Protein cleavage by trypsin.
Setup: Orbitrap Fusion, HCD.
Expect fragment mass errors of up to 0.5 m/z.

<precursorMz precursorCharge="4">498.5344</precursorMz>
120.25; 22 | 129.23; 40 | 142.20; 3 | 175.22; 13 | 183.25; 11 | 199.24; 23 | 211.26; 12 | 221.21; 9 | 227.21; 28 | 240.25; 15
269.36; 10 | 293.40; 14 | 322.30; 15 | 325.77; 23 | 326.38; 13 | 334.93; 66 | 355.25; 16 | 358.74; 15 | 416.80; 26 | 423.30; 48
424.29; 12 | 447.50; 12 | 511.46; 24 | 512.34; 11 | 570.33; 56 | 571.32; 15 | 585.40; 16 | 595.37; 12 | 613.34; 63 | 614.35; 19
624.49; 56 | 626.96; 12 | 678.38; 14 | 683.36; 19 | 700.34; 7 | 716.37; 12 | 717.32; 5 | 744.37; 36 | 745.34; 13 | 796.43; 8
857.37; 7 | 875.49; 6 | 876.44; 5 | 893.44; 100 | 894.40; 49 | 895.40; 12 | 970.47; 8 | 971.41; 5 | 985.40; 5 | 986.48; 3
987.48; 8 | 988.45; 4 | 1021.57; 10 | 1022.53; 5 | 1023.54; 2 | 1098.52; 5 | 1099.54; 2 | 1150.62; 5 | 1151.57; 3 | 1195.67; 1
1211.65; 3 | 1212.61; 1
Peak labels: 175.22 = y1, 199.24 = a2, 227.21 = b2, 322.30 = y2, 355.25 = a3, 416.80 = y10^3+, 423.30 = y3, 424.29 = y3 isotope, 447.50 = y7^2+, 511.46 = y8^2+, 570.33 = y4, 571.32 = y4 isotope, 585.40 = a5, 595.37 = b5-H2O, 613.34 = b5, 614.35 = b5 isotope, 624.49 = y10^2+, 626.96 = y15^3+, 683.36 = y5, 716.37 = a6, 744.37 = b6, 745.34 = b6 isotope, 796.43 = y6, 875.49 = y7-H2O, 893.44 = y7, 894.40 = y7 isotope, 970.47 = b8, 971.41 = b8 isotope, 1021.57 = y8, 1022.53 = y8 isotope, 1098.52 = b9, 1099.54 = b9 isotope, 1150.62 = y9, 1151.57 = y9 isotope, 1195.67 = b10
Putative peptide: ILRETMPEKPLLFTFR
Estimated probability: 99%
Alternative assignments: none
PTMs: none
Formula: C93H151N23O23S
Theoretical neutral mass: 1990.1074 Da
Matched intensity: 69%
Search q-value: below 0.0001